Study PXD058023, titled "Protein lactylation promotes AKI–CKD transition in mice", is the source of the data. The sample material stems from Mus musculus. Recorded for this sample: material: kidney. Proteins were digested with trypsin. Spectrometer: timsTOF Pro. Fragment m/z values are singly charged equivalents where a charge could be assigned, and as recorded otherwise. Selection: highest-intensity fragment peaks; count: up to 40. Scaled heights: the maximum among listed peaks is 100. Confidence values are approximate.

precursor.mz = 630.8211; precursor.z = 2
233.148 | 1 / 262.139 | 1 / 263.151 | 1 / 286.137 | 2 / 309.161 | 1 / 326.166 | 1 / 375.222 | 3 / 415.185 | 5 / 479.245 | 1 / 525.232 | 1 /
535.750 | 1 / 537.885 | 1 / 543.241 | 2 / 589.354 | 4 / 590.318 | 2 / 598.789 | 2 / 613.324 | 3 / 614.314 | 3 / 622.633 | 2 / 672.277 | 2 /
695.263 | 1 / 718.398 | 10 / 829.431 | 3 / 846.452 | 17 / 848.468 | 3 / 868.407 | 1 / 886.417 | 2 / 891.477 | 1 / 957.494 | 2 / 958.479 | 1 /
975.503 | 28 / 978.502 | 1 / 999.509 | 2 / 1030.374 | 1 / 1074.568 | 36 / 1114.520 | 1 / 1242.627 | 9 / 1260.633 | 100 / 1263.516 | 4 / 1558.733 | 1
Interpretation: GEVEQEK[hydroxyisobutyryl]LDK [good]
Theoretical neutral mass: 1259.6245 Da; Precursor mass error: +2.5 ppm; Matched intensity: 85%; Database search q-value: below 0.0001; Protein match: Plasma membrane calcium-transporting ATPase 4 (Atp2b4, Q6Q477); Stretches of unproven order: G1-E2
Fragment assignments:
262.14	y2
286.14	b3
375.22	y3
415.19	b4
479.25	y7-H2O 2+
525.23	b5-H2O
543.24	b5
589.35	y4
672.28	b6
718.40	y5
829.43	y6-NH3
846.45	y6
868.41	b7-H2O
886.42	b7
957.49	y7-H2O
958.48	y7-NH3
975.50	y7
999.51	b8
1074.57	y8
1114.52	b9
1260.63	prec